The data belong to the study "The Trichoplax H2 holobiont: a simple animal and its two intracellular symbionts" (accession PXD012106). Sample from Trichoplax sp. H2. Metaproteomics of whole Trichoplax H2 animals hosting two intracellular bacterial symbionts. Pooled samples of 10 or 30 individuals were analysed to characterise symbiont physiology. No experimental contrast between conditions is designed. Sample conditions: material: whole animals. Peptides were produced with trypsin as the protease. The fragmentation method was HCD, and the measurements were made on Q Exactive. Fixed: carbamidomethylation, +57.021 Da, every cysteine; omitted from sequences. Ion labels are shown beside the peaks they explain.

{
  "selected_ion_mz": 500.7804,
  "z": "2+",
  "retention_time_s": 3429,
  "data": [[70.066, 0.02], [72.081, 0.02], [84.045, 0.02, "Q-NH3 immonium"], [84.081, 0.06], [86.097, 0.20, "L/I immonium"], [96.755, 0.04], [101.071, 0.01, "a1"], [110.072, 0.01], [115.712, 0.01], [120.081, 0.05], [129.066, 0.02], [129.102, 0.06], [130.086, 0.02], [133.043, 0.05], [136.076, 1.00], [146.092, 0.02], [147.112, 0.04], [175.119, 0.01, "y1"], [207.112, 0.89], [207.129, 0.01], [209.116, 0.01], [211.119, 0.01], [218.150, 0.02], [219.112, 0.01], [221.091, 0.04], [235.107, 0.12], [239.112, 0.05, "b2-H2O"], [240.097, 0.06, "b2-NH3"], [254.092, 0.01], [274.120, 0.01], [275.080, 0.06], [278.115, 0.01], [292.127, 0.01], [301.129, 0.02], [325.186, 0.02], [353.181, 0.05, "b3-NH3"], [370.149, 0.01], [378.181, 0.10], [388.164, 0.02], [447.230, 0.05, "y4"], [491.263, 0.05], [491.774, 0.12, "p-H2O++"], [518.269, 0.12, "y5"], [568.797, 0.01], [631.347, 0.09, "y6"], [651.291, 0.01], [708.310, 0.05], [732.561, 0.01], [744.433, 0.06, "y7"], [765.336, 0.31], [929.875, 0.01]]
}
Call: QQILAANSR - high, 99%
Chemical formula: C41H73N15O14
Precursor error: +0.1 ppm
Bond coverage: 5 of 8
Neutral mass: 999.546 Da
Order not fixed by the main ion series: A6-S8
Likely co-fragmented peptide: AYGGCLCAK, charge 2, m/z 500.22; its peaks: 147.112 (y1) | 218.150 (y2) | 235.107 (b2) | 292.127 (b3) | 378.181 (y3) | 491.263 (y4) | 651.291 (y5) | 708.310 (y6) | 765.336 (y7)